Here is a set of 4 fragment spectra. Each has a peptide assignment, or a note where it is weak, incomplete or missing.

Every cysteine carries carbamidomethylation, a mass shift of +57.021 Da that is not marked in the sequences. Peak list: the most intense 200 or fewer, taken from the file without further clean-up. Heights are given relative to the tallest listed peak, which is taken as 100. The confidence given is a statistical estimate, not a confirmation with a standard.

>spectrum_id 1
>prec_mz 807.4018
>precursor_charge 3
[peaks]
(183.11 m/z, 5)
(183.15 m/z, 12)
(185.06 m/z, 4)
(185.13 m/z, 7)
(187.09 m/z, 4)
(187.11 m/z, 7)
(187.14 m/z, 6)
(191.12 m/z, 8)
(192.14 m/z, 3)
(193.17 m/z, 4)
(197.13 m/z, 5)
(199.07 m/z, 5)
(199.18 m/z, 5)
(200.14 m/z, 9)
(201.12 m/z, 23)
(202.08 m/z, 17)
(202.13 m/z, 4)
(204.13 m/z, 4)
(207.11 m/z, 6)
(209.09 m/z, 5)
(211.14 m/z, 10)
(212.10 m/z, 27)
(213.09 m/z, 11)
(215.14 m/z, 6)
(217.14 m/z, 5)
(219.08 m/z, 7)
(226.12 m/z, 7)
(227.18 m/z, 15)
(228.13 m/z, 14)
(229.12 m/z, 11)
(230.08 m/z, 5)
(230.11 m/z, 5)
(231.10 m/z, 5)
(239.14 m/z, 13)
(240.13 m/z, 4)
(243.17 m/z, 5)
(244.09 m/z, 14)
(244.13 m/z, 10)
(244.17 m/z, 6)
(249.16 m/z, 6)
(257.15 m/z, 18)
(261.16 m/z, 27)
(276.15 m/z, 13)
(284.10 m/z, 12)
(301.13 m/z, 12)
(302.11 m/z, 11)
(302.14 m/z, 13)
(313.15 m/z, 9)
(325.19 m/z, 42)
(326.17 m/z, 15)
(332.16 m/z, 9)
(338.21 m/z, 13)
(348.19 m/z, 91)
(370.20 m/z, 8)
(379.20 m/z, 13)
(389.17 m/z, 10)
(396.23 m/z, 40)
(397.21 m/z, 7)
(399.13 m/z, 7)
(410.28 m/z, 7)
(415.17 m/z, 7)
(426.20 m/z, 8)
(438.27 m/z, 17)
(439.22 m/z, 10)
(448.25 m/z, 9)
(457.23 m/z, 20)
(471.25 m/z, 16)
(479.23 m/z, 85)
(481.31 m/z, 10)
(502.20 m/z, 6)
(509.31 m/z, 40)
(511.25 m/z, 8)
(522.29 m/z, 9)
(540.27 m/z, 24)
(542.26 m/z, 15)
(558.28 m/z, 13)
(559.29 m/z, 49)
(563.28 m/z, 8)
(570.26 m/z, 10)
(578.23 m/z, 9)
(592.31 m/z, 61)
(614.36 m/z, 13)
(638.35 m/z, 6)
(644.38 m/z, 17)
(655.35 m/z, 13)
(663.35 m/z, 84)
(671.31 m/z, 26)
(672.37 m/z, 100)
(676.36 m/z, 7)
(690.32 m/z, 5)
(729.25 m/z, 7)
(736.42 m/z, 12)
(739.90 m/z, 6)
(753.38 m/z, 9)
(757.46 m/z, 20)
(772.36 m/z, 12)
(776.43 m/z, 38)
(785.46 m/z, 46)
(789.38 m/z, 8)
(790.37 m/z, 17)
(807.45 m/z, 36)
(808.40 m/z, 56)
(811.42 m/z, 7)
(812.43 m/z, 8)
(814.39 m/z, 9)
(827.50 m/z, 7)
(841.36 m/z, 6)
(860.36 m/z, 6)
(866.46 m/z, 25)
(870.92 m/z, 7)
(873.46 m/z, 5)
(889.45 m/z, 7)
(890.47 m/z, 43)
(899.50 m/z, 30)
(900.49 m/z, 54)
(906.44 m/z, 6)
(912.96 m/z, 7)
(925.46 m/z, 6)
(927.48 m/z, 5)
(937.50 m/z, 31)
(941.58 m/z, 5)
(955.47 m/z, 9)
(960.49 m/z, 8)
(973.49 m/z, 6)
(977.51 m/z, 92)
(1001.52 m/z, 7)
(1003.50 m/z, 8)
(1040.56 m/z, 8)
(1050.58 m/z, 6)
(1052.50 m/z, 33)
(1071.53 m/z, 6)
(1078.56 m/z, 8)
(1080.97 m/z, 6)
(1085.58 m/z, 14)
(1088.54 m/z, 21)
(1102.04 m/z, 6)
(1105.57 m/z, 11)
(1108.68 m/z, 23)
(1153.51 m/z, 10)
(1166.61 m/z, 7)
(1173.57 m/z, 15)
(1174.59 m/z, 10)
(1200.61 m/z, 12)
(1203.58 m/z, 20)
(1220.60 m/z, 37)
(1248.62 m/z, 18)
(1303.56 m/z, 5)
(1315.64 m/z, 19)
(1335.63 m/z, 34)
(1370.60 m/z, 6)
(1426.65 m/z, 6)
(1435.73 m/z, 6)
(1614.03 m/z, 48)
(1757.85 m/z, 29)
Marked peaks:
| m/z | ion |
|---|---|
| 261.16 | y2 +NK |
| 348.19 | y3 +S |
| 479.23 | y4 +M |
| 592.31 | y5 +L |
| 663.35 | y6 +A |
| 776.43 | y7 +L |
| 890.47 | y8 +N |
| 977.51 | y9 +S |
| 1105.57 | y10 +Q |
| 1220.60 | y11 +D |
| 1335.63 | y12 +N[+0.9840] |
| 211.14 | b2 +IP |
| 325.19 | b3 +N |
| 438.27 | b4 +L |
| 509.31 | b5 +A |
| 672.37 | b6 +Y |
| 785.46 | b7 +I |
| 899.50 | b8 +N |
| 1085.58 | b9 +W |
| 1200.61 | b10 +N[+0.9840] |
| 1315.64 | b11 +D |
| 1757.85 | b15 |
| 244.13 | y2-NH3 |
| 960.49 | y9-NH3 |
| 1088.54 | y10-NH3 |
| 1203.58 | y11-NH3 |
| 655.35 | b6-NH3 |
| 183.15 | a2 |
| 410.28 | a4 |
| 481.31 | a5 |
| 644.38 | a6 |
| 757.46 | a7 |
| 185.13 | int(LA) |
| 200.14 | int(NL-CO) |
| 202.08 | int(SN) |
| 212.10 | int(PN) |
| 219.08 | int(MS) |
| 228.13 | int(NL) |
| 244.09 | int(DQ) |
| 301.13 | int(NW) |
| 302.11 | int(WN[+0.9840]) |
| 332.16 | int(LMS) |
| 396.23 | int(PNLA) |
| 559.29 | int(PNLAY) |
Best candidate: IPNLAYINWN[+0.9840]DQSNLALMSNK, 98%
Share of listed intensity explained: 52%
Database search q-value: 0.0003
Residues whose order the peaks leave open: I1-P2, N20-K21

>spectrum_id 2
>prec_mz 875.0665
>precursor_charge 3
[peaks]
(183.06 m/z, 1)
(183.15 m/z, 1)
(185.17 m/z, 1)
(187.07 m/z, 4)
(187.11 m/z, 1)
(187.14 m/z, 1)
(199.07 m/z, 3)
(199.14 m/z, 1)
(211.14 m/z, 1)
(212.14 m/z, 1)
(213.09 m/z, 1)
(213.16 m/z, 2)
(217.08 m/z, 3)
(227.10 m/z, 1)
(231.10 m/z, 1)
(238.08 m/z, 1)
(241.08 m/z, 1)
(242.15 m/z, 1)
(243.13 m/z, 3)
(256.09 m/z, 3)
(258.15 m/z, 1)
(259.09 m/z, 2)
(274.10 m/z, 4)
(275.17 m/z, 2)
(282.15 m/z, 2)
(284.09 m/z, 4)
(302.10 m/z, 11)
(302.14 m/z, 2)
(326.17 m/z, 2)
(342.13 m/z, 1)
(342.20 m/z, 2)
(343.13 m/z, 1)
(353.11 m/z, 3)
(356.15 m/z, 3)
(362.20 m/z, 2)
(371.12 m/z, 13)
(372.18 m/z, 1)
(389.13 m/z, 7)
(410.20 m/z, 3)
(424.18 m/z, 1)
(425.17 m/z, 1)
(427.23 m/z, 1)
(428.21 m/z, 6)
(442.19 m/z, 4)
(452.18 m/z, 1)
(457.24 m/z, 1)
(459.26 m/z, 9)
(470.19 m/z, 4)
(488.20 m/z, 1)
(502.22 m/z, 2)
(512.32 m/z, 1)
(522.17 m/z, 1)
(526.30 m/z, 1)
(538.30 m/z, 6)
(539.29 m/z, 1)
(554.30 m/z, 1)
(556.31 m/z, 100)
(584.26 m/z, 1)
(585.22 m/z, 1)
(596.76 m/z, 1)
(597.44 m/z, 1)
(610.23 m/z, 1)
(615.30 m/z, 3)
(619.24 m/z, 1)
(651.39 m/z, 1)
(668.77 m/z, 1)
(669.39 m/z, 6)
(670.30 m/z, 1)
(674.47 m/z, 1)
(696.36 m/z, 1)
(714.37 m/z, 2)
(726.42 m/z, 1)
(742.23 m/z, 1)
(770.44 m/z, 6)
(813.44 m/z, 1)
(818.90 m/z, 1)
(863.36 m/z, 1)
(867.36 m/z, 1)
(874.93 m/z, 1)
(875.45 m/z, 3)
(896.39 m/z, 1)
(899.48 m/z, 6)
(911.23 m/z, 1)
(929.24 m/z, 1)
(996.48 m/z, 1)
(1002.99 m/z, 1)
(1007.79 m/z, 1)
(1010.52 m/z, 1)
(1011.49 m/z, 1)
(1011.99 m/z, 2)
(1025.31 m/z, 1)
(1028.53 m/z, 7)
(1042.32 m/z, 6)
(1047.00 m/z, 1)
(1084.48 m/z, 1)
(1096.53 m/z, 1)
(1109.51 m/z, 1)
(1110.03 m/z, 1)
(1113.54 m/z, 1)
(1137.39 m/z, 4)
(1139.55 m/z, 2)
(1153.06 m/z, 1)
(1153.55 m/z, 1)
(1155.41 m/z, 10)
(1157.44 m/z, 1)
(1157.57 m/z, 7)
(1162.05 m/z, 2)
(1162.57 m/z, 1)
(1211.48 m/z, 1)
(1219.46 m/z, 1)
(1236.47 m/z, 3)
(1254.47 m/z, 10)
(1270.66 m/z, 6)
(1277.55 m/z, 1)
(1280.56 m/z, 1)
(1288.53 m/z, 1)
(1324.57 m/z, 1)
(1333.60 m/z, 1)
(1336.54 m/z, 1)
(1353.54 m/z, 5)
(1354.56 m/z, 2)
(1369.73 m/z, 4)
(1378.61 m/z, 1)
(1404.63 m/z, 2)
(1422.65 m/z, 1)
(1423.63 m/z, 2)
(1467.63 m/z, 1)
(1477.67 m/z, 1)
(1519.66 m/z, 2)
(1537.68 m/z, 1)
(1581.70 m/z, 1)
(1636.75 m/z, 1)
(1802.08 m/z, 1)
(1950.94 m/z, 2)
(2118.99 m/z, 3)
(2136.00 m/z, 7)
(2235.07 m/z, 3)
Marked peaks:
| m/z | ion |
|---|---|
| 275.17 | y2 +QK |
| 362.20 | y3 +S |
| 459.26 | y4 +P |
| 556.31 | y5 +P |
| 669.39 | y6 +L |
| 770.44 | y7 +T |
| 899.48 | y8 +E |
| 1028.53 | y9 +E |
| 1157.57 | y10 +E |
| 1270.66 | y11 +L |
| 1369.73 | y12 +V |
| 2136.00 | y19 |
| 2235.07 | y20 +V |
| 302.10 | b3 +DGE |
| 389.13 | b4 +S |
| 488.20 | b5 +V |
| 929.24 | b9 |
| 1042.32 | b10 +L |
| 1155.41 | b11 +L |
| 1254.47 | b12 +V |
| 1353.54 | b13 +V |
| 258.15 | y2-NH3 |
| 538.30 | y5-H2O |
| 539.29 | y5-NH3 |
| 651.39 | y6-H2O |
| 1010.52 | y9-H2O |
| 1011.49 | y9-NH3 |
| 1139.55 | y10-H2O |
| 284.09 | b3-H2O |
| 371.12 | b4-H2O |
| 470.19 | b5-H2O |
| 911.23 | b9-H2O |
| 1137.39 | b11-H2O |
| 1236.47 | b12-H2O |
| 274.10 | a3 |
| 183.15 | int(LP-CO) |
| 185.17 | int(LV-CO) |
| 187.07 | int(GE) |
| 187.11 | int(SV) |
| 199.07 | int(ES-H2O) |
| 199.14 | int(VV) |
| 211.14 | int(LP) |
| 213.09 | int(ET-H2O) |
| 213.16 | int(LV) |
| 217.08 | int(ES) |
| 231.10 | int(ET) |
| 241.08 | int(EE-H2O) |
| 243.13 | int(LE) |
| 259.09 | int(EE) |
| 282.15 | int(PPS) |
| 342.20 | int(DLL) |
| 372.18 | int(LEE) |
| 410.20 | int(PPSQ) |
| 1354.56 | b13 M+1 |
Best candidate: DGESVDASDLLVVLEEETLPPSQK and an iron(III) ion in place of three protons (+52.911 Da), position not fixed by the fragments, 90%

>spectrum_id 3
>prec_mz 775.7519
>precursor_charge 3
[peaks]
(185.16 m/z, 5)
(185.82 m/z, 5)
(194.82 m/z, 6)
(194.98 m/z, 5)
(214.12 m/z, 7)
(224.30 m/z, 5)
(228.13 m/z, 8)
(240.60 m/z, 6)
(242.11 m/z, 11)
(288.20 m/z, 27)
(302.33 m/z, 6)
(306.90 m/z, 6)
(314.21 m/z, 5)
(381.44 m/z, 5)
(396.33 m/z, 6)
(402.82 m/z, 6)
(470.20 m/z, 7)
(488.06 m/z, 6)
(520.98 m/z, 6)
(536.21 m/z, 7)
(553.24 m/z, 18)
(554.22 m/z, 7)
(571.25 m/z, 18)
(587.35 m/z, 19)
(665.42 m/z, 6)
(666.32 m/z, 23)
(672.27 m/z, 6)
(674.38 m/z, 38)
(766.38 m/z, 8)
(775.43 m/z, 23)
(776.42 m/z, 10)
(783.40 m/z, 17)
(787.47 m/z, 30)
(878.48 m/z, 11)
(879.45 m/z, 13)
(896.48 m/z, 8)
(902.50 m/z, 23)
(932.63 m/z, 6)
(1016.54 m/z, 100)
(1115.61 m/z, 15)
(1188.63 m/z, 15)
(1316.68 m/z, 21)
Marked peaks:
| m/z | ion |
|---|---|
| 288.20 | y2 +LR |
| 587.35 | y5 +ALD |
| 674.38 | y6 +S |
| 787.47 | y7 +L |
| 902.50 | y8 +D |
| 1016.54 | y9 +N |
| 1115.61 | y10 +V |
| 1316.68 | y12 +NS |
| 242.11 | b2 +[+27.9949]-NV |
| 470.20 | b4 +NN |
| 571.25 | b5 +T |
| 783.40 | b7 +LV |
| 896.48 | b8 +I |
| 553.24 | b5-H2O |
| 554.22 | b5-NH3 |
| 666.32 | b6-H2O |
| 766.38 | b7-NH3 |
| 878.48 | b8-H2O |
| 879.45 | b8-NH3 |
| 214.12 | a2 |
| 228.13 | int(LN) |
| 314.21 | int(TLV) |
Best candidate: [+27.9949]-NVNNTLVILNSVNDLSALDLR, 70%; else other, 30%

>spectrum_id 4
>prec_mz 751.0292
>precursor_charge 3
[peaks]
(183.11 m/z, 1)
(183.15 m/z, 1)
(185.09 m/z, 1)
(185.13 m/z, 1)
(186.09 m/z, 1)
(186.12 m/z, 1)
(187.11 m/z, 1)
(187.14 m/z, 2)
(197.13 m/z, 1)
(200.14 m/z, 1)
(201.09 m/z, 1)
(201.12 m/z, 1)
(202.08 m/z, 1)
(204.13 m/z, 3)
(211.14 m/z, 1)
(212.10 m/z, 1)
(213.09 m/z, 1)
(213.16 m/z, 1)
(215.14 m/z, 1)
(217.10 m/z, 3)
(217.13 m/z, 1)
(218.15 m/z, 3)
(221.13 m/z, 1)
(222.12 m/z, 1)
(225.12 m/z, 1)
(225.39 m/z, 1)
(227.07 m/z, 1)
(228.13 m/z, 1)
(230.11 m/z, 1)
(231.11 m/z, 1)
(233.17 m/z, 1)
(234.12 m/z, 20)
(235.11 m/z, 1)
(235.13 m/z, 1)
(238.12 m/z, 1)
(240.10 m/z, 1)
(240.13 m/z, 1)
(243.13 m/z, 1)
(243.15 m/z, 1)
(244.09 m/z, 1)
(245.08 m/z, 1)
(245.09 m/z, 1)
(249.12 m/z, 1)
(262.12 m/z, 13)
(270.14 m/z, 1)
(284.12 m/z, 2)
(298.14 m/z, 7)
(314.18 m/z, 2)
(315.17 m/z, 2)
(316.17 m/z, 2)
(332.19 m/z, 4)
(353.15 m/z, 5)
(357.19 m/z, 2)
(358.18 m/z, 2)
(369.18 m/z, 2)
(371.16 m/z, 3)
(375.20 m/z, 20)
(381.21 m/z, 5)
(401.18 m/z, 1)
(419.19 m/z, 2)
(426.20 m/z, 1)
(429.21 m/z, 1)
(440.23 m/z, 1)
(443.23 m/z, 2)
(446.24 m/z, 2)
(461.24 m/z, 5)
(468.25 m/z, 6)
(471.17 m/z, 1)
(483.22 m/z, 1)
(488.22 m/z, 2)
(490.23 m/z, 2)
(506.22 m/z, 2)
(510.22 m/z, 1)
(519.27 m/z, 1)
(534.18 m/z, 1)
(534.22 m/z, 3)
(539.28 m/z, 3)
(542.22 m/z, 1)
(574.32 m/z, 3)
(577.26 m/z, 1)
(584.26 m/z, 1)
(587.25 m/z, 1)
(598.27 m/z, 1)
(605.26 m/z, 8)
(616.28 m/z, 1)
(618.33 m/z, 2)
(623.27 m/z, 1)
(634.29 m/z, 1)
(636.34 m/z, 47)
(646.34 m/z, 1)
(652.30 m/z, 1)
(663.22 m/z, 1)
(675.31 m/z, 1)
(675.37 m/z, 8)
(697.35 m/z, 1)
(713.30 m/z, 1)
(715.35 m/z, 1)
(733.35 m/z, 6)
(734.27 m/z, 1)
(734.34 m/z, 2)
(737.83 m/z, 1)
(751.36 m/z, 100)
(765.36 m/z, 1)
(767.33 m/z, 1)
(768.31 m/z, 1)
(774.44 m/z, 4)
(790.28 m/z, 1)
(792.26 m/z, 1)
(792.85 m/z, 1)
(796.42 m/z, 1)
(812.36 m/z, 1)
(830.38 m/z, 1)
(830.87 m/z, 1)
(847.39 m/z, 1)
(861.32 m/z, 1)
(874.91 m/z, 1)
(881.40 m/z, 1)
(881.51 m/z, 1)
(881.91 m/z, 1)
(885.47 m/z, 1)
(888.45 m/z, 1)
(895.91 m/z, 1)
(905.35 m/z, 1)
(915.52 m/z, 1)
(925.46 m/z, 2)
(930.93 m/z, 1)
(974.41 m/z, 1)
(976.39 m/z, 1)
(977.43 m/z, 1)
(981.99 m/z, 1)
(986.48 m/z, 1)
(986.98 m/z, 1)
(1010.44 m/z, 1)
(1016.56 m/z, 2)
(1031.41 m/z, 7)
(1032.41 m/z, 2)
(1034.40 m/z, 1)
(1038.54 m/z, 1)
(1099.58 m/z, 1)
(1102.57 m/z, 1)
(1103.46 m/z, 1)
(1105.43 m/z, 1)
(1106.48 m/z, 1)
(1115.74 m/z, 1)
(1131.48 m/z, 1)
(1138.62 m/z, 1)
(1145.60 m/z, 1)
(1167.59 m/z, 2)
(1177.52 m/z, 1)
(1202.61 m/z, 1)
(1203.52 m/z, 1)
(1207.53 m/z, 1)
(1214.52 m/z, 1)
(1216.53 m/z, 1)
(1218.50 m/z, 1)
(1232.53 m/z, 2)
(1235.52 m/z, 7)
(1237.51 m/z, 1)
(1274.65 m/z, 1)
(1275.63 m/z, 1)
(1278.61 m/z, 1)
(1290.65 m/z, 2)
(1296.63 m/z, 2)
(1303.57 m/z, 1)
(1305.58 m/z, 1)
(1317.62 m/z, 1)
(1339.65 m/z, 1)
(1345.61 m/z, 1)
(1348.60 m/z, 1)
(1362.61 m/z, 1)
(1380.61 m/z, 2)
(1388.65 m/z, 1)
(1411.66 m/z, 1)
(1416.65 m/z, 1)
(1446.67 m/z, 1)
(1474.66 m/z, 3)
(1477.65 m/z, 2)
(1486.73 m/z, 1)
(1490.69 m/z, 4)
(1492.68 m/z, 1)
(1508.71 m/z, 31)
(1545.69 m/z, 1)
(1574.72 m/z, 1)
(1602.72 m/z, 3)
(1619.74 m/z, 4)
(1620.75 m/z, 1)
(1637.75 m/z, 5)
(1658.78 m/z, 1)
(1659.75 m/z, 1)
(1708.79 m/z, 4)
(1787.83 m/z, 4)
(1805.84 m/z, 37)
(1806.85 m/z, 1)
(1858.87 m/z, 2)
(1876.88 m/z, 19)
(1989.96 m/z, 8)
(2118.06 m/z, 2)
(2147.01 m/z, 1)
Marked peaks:
| m/z | ion |
|---|---|
| 204.13 | y2 +GK |
| 332.19 | y3 +Q |
| 461.24 | y4 +E |
| 574.32 | y5 +I |
| 675.37 | y6 +T |
| 774.44 | y7 +V |
| 1016.56 | y9 +IE |
| 1145.60 | y10 +E |
| 1274.65 | y11 +E |
| 1411.66 | y12 +D[+21.9819] |
| 1508.71 | y13 +P |
| 1637.75 | y14 +E |
| 1708.79 | y15 +A |
| 1805.84 | y16 +P |
| 1876.88 | y17 +A |
| 1989.96 | y18 +L |
| 262.12 | b2 +NF |
| 375.20 | b3 +L |
| 446.24 | b4 +A |
| 977.43 | b9 |
| 1106.48 | b10 +E |
| 1235.52 | b11 +E |
| 1348.60 | b12 +I |
| 1477.65 | b13 +E |
| 186.12 | y2-H2O |
| 187.11 | y2-NH3 |
| 314.18 | y3-H2O |
| 315.17 | y3-NH3 |
| 443.23 | y4-H2O |
| 885.47 | y8-H2O |
| 1490.69 | y13-H2O |
| 1619.74 | y14-H2O |
| 1787.83 | y16-H2O |
| 1858.87 | y17-H2O |
| 986.48 | y18-H2O++ |
| 245.09 | b2-NH3 |
| 357.19 | b3-H2O |
| 358.18 | b3-NH3 |
| 429.21 | b4-NH3 |
| 1218.50 | b11-NH3 |
| 1659.75 | b15-H2O |
| 234.12 | a2 |
| 1207.53 | a11 |
| 183.11 | int(VT-H2O) |
| 185.13 | int(LA) |
| 186.09 | int(QG) |
| 187.14 | int(TI-CO) |
| 197.13 | int(TI-H2O) |
| 201.09 | int(AE) |
| 201.12 | int(VT) |
| 215.14 | int(TI) |
| 225.12 | int(EI-H2O) |
| 240.13 | int(APA) |
| 243.13 | int(EI) |
| 298.14 | int(PAE) |
| 369.18 | int(APAE) |
| 235.13 | a2 M+1 |
| 1620.75 | y14-H2O M+1 |
| 1806.85 | y16 M+1 |
Best candidate: NFLAPAEPDEEIEVTIEQGK + a sodium ion in place of a proton (+21.982 Da) (site open), 90%

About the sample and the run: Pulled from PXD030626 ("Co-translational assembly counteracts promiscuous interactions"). Origin (species): Saccharomyces cerevisiae. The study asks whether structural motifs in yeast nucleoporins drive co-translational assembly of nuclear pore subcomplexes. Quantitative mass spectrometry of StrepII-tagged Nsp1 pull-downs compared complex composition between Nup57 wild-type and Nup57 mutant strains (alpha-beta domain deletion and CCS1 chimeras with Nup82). Digestion protease: trypsin. Instrument: Orbitrap Fusion Lumos. Processing: isotope clusters collapsed and converted to charge 1; other peaks left as measured.